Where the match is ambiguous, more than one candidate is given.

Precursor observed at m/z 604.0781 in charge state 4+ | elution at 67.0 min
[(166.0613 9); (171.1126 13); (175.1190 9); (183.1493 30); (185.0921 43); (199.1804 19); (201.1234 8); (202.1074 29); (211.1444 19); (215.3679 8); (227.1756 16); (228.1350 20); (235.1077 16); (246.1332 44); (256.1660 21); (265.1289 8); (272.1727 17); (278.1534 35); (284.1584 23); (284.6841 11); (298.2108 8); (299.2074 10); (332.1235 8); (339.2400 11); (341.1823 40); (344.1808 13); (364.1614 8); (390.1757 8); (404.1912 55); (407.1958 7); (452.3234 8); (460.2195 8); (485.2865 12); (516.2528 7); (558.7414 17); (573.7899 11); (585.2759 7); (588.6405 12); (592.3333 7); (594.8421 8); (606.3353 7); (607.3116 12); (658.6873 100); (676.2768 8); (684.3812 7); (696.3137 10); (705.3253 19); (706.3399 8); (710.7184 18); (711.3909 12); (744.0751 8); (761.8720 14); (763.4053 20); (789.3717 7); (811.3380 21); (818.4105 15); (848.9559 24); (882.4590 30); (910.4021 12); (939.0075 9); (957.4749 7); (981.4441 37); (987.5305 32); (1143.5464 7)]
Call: (+42.01)-AAVGVPIKLLHEGEGHGVTVEMK, 0.99
Modified residues: acetylation on the N-terminus
Calculated monoisotopic mass: 2412.2835 Da
Precursor error: -0.1 ppm
Cleavages seen: 15 of 22
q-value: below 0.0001
Precursor neutral mass: 2412.283 Da
Fragment ions: int(AV) at 171.1126; int(PI-28) at 183.1493; b2 at 185.0921; int(LL-28) at 199.1804; int(VT) at 201.1234; int(PI) at 211.1444; int(LL) at 227.1756; int(AVG) at 228.1350; a3 at 256.1660; y2 at 278.1534; b3 at 284.1584; int(PIK) at 339.2400; b4 at 341.1823; y3 at 407.1958; int(PIKL) at 452.3234; y16(3+) at 588.6405; y5 at 607.3116; y18(3+) at 658.6873; y13(2+) at 705.3253; y20(3+) at 710.7184; y14(2+) at 761.8720; y7 at 763.4053; y15(2+) at 818.4105; y16(2+) at 882.4590; y17(2+) at 939.0075; y9 at 957.4749; y18(2+) at 987.5305; y11 at 1143.5464

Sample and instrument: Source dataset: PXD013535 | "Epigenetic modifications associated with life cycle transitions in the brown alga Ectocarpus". Derived from Ectocarpus siliculosus. The sample: strain: Ec32; material: histones from isolated nuclei; extract: acid-extracted histones, SDS-PAGE gel band, protease digest. Digested with trypsin. Precursors were fragmented using HCD; instrument: Q Exactive HF-X.